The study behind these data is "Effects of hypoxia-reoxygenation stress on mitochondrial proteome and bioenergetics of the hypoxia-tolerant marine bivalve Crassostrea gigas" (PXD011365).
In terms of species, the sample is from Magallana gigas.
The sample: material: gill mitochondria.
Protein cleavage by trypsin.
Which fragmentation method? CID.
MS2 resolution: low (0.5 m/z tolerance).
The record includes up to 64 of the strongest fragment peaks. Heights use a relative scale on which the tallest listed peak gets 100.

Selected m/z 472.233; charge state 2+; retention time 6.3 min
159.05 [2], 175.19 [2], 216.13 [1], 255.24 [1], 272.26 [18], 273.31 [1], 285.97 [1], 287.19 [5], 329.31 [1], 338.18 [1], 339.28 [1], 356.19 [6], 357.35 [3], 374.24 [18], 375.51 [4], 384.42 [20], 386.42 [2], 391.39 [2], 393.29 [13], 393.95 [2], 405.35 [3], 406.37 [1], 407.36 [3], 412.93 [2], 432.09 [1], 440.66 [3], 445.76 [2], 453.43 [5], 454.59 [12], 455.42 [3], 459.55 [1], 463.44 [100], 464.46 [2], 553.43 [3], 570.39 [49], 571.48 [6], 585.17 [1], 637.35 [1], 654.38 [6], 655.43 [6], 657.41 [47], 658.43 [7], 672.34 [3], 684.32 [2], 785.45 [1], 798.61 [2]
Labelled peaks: precursor-H2O++ (463.44) | y5 (570.39) | y6 (657.41) | y7-H2O++ (384.42) | b4 (374.24) | y2 (272.26) | y7++ (393.29) | y6 M+1 (658.43) | b7-H2O (654.38) | y5 M+1 (571.48) | b4-H2O (356.19) | b3 (287.19) | b7 (672.34) | y5-NH3 (553.43) | y3 (386.42)
ID: TGQSPSNPR
ID confidence: almost certain, 99%
Not ruled out: -
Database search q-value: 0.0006
Residues whose order the peaks leave open: T1-G2, P5-S6, P8-R9